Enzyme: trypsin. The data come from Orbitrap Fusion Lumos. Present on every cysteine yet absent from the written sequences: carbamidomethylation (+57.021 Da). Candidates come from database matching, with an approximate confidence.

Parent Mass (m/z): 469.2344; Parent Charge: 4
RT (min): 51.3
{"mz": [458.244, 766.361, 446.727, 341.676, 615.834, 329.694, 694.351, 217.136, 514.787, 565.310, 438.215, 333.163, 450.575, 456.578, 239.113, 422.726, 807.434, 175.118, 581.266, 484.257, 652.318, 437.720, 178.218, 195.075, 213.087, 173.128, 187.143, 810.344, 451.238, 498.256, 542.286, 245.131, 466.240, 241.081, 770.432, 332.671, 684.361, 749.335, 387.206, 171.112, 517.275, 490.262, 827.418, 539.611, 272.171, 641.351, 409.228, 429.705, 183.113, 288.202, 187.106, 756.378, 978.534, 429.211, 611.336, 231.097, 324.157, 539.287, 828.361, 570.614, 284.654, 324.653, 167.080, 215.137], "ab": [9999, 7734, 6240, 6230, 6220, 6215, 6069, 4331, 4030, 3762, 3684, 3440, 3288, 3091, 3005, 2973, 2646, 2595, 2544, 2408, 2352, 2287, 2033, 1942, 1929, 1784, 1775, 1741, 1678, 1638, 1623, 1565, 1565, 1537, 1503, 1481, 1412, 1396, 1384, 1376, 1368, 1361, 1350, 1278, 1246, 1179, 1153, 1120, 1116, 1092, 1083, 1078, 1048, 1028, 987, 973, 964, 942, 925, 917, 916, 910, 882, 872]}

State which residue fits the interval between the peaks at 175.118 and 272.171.
A residue mass of 97.053, that of proline (P), matches the observed gap of 97.053.

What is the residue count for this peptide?
The peptide is 16 residues long.

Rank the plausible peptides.
1) EEFTHTTLAADVMRPR 0.99

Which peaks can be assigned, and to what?
| m/z | ion |
|---|---|
| 175.118 | y1 |
| 187.106 | y4+++ |
| 231.097 | a2 |
| 241.081 | b2-H2O |
| 272.171 | y2 |
| 329.694 | y5++ |
| 387.206 | y6++ |
| 422.726 | y7++ |
| 456.578 | y12+++ |
| 458.244 | y8++ |
| 490.262 | y13+++ |
| 514.787 | y9++ |
| 539.287 | y14+++ |
| 542.286 | y4-NH3 |
| 565.310 | y10++ |
| 615.834 | y11++ |
| 641.351 | y5-NH3 |
| 684.361 | y12++ |
| 756.378 | y6-NH3 |
| 827.418 | y7-NH3 |
Probable co-eluting peptide: MLLDQYR (2+, m/z 469.74): b2 245.131, y3 466.240, y4 581.266, y5 694.351, y6 807.434